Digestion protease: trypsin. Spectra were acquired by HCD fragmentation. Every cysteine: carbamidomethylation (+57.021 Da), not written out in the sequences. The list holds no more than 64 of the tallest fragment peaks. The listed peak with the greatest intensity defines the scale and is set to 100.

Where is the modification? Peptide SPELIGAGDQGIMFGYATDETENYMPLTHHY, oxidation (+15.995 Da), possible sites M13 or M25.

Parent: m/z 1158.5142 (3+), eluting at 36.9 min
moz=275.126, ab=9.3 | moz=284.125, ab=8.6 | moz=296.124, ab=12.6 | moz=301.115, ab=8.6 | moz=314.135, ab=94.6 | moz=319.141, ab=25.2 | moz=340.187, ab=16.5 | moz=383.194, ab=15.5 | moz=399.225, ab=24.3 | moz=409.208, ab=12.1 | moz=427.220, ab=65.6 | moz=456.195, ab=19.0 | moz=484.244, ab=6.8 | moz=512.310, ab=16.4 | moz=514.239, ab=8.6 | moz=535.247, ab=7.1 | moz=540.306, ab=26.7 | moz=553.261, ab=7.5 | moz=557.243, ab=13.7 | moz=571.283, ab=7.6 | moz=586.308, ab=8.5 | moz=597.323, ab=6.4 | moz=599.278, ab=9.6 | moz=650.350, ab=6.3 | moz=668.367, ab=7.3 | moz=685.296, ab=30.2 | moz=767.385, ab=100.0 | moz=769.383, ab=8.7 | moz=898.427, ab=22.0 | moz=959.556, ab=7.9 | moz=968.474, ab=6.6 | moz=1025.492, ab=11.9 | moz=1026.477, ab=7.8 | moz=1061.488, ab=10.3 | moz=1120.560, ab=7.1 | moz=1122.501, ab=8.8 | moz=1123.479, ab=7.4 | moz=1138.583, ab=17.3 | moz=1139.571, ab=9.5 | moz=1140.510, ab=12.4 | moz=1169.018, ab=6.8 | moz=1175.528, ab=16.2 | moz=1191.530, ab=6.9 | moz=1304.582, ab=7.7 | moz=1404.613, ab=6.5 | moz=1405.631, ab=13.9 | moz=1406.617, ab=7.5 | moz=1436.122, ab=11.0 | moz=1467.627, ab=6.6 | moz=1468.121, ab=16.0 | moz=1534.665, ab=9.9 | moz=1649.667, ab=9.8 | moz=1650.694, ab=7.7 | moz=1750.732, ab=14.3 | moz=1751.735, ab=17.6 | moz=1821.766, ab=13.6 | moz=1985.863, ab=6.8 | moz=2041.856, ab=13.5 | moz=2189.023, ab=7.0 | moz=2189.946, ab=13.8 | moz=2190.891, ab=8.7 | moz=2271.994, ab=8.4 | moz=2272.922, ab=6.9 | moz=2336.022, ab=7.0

Putting the modification on M13 matches y_7 at 898.427, y_9 at 1175.528 and y_14 at 1750.732; putting it on M25 does not. Modified at M13: SPELIGAGDQGIM[Oxidation]FGYATDETENYMPLTHHY.

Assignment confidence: 99%
Assigned peaks:
275.126: int. HH
296.124: b_3-H2O
301.115: int. GDQ
314.135: b_3
319.141: y_2
340.187: int. PEL
399.225: a_4
409.208: b_4-H2O
427.220: b_4
456.195: y_3
512.310: a_5
540.306: b_5
557.243: y_4
586.308: int. PLTHH
597.323: b_6
650.350: b_7-H2O
668.367: b_7
767.385: y_6
898.427: y_7
968.474: b_10
1025.492: b_11
1061.488: y_8
1120.560: b_12-H2O
1138.583: b_12
1175.528: y_9
1304.582: y_10
1405.631: y_11
1467.627: y_26(2+)
1468.121: y_26(2+)+i
1534.665: y_12
1649.667: y_13
1750.732: y_14
1751.735: y_14+i
1821.766: y_15
2041.856: y_17